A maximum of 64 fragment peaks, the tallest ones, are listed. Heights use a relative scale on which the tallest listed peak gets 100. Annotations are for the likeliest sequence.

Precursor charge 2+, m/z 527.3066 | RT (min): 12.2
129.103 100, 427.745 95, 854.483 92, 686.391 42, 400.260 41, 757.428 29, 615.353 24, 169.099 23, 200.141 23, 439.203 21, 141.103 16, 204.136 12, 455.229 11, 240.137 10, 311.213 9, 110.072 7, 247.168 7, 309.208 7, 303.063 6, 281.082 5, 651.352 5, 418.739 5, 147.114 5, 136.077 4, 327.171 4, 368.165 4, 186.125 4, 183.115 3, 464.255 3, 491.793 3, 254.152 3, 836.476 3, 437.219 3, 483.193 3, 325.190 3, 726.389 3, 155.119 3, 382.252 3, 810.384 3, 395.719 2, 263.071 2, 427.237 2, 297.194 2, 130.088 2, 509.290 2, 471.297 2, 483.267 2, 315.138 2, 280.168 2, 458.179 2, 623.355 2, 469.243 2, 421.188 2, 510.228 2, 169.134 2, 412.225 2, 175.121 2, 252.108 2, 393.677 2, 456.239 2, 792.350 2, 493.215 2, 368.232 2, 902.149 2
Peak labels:
- 147.114: y1
- 204.136: y2
- 400.260: y4
- 471.297: y5
- 615.353: y7
- 686.391: y8
- 757.428: y9
- 854.483: y10
- 427.745: y10^2
- 491.793: y11^2
- 200.141: b2
- 297.194: b3
- 368.232: b4
- 129.103: y1-H2O
- 130.088: y1-NH3
- 186.125: y2-H2O
- 836.476: y10-H2O
- 418.739: y10-H2O^2
- 183.115: b2-NH3
- 280.168: b3-NH3
- 141.103: int PA-CO
- 169.099: int PA
- 240.137: int PAA
- 254.152: int PVG
- 325.190: int GAPV
- 327.171: int PAAS
- 455.229: int PAASGA
Peptide call: AKPAASGAPVGK - almost certain
Formula: C46H80N14O14 | Calculated monoisotopic mass: 1052.5978 Da | Precursor mass error: +0.8 ppm | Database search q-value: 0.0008

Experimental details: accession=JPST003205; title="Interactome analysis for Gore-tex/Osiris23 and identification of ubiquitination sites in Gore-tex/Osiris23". Origin (species): Drosophila melanogaster. Recorded for this sample: strain: Schneider 2 (S2) cells; material: cultured cells; medium: Sf-900II serum-free medium. Digestion was done with trypsin.